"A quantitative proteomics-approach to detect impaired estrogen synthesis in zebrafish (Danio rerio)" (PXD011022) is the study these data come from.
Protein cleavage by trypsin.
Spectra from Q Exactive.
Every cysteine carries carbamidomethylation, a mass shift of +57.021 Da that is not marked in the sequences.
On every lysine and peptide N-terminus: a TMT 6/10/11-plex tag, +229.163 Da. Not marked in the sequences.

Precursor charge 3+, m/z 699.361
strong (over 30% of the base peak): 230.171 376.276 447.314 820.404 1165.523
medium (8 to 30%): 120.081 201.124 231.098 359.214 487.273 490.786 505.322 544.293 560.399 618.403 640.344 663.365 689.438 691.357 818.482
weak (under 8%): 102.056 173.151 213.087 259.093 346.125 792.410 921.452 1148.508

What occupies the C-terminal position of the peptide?
K, that is, lysine.

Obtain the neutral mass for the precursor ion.
2095.061 Da [(m/z − 1.00728) × 3].

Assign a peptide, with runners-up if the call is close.
EQGFETEDIEEIAK (prob. 0.99)

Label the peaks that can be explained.
y2 447.31
intact tag 230.17
y1 376.28
b8 1165.52
b5 820.40
y3 560.40
b3 544.29
b4 691.36
Imm-F 120.08
b2 487.27
int(ET) 231.10
y5 818.48
a4 663.37
b1 359.21
y4 689.44
int(TED) 346.13
Imm-E 102.06
int(ET-H2O) 213.09
b6 921.45
a5 792.41
int(EE) 259.09

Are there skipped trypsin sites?
No missed cleavages.

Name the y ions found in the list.
y1, y2, y3, y4 and y5.

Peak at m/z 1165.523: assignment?
m/z 1165.523 = b8; the first 8 residues (EQGFETED), charge 1+.

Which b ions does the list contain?
b1, b2, b3, b4, b5, b6 and b8.